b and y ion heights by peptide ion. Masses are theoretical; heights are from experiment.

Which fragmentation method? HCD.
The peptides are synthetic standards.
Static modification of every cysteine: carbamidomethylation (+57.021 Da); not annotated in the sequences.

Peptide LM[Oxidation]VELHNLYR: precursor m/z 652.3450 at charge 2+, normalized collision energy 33
175.119/20 y1
261.127/60 b2
338.182/13 y2
351.688/12 y5 2+
360.195/17 b3
408.230/11 y6 2+
427.215/1 b7 2+
451.266/13 y3
472.751/10 y7 2+
489.238/14 b4
522.285/30 y8 2+
565.309/45 y4
595.803/29 y9 2+
602.322/3 b5
702.368/85 y5
739.381/2 b6
815.452/65 y6
853.424/3 b7
944.495/77 y7
966.508/3 b8
1043.563/100 y8
1129.571/1 b9
1190.599/2 y9

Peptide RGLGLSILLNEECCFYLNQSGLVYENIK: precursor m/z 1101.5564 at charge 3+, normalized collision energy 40
147.113/37 y1
249.163/17 b5 2+
260.197/23 y2
327.214/7 b3
374.240/45 y3
405.763/12 b8 2+
462.305/9 b9 2+
497.319/18 b5
503.282/45 y4
519.327/6 b10 2+
583.848/24 b11 2+
584.352/55 b6
666.346/84 y5
697.436/87 b7
765.414/28 y6
810.520/100 b8
923.604/88 b9
935.520/27 y8
1022.552/29 y9
1037.647/33 b10
1166.689/30 b11
1264.653/20 y11
1295.732/37 b12
1377.737/8 y12
1455.762/14 b13

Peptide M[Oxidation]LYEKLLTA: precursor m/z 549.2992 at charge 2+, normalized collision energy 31
191.103/100 y2
261.127/59 b2
304.187/5 y3
424.190/37 b3
545.366/23 y5
553.233/17 b4
674.408/19 y6
681.328/13 b5
794.412/45 b6
837.472/59 y7
907.496/31 b7
950.556/10 y8

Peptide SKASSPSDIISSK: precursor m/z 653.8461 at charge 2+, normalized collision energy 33
147.113/11 y1
216.134/100 b2
234.145/17 y2
287.171/41 b3
321.177/46 y3
374.203/16 b4
375.206/2 y7 2+
380.677/1 b8 2+
423.732/4 y8 2+
434.261/28 y4
437.219/1 b9 2+
461.235/16 b5
467.248/1 y9 2+
537.277/1 b11 2+
547.345/19 y5
558.288/1 b6
610.330/18 y12 2+
662.372/4 y6
749.404/5 y7
760.347/8 b8
846.457/68 y8
873.431/7 b9
933.489/32 y9
986.515/7 b10
1020.521/59 y10
1073.547/11 b11
1091.558/93 y11
1160.579/1 b12

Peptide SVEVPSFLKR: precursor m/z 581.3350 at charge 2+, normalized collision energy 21
175.119/4 y1
187.108/21 b2
316.150/47 b3
374.229/6 y6 2+
415.219/27 b4
423.763/13 y7 2+
488.285/29 y8 2+
650.398/3 y5
747.451/100 y6
846.520/13 y7
975.562/26 y8

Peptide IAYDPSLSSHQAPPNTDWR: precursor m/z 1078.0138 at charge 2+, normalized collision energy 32
175.119/4 y1
185.128/8 b2
361.198/66 y2
577.273/3 y4
788.369/9 y6
846.908/46 y15 2+
847.420/76 b8
885.421/100 y7
904.422/5 y16 2+
956.458/29 y8
1071.510/4 b10
1084.517/12 y9
1199.569/10 b11
1221.576/3 y10
1270.606/24 b12
1308.608/5 y11
1395.640/12 y12

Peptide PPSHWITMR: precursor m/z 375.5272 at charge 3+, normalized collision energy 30
175.119/100 y1
195.113/3 b2
303.145/12 b5 2+
306.159/5 y2
407.207/63 y3
419.204/43 b4
422.218/29 y6 2+
465.734/14 y7 2+
514.261/22 y8 2+
520.291/64 y4
605.283/4 b5
706.370/76 y5
843.429/7 y6
930.461/5 y7

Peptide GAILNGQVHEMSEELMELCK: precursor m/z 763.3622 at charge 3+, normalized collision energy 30
129.066/14 b2
147.113/21 y1
242.150/100 b3
307.143/59 y2
355.234/5 b4
420.228/34 y3
549.270/27 y4
680.311/31 y5
768.331/39 y12 2+
793.395/23 y6
817.865/9 y13 2+
910.405/39 y15 2+
922.437/14 y7
967.426/94 y16 2+
1023.968/86 y17 2+
1051.480/10 y8
1080.510/12 y18 2+
1138.512/19 y9
1269.552/24 y10
1398.595/18 y11
1535.654/20 y12

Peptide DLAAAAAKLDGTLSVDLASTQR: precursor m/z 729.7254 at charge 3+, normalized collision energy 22
175.119/7 y1
229.118/20 b2
300.155/19 b3
303.178/8 y2
371.193/19 b4
404.225/17 y3
442.230/16 b5
445.241/10 y8 2+
488.757/5 y9 2+
491.257/53 y4
513.267/19 b6
545.299/11 y10 2+
549.793/12 b12 2+
562.294/65 y5
584.304/15 b7
606.335/11 b13 2+
649.851/28 b14 2+
675.378/34 y6
699.385/6 b15 2+
712.399/7 b8
756.899/44 b16 2+
790.405/100 y7
813.441/19 b17 2+
825.483/5 b9
837.955/11 y16 2+
848.959/19 b18 2+
873.473/26 y17 2+
889.474/32 y8
892.475/7 b19 2+
908.992/26 y18 2+
940.510/11 b10
944.510/27 y19 2+
976.506/53 y9
980.029/36 y20 2+
997.531/6 b11
1089.590/4 y10
1098.579/19 b12
1211.663/13 b13
1512.790/4 b16

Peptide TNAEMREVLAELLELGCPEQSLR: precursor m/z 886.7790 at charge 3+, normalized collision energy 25
175.119/6 y1
287.135/2 b3
288.203/2 y2
365.198/4 y6 2+
375.235/10 y3
445.213/6 y7 2+
503.294/4 y4
522.761/3 b9 2+
530.266/6 y9 2+
558.279/4 b10 2+
594.788/4 y10 2+
622.801/42 b11 2+
651.330/4 y11 2+
679.343/49 b12 2+
729.389/46 y6
735.885/24 b13 2+
800.406/35 b14 2+
856.948/7 b15 2+
885.459/7 b16 2+
889.420/37 y7
931.430/7 b8
946.441/100 y8
965.474/2 b17 2+
1044.514/10 b9
1059.525/25 y9
1115.551/9 b10
1188.568/18 y10
1244.594/15 b11
1301.652/7 y11
1357.678/11 b12
1470.762/5 b13
1599.805/5 b14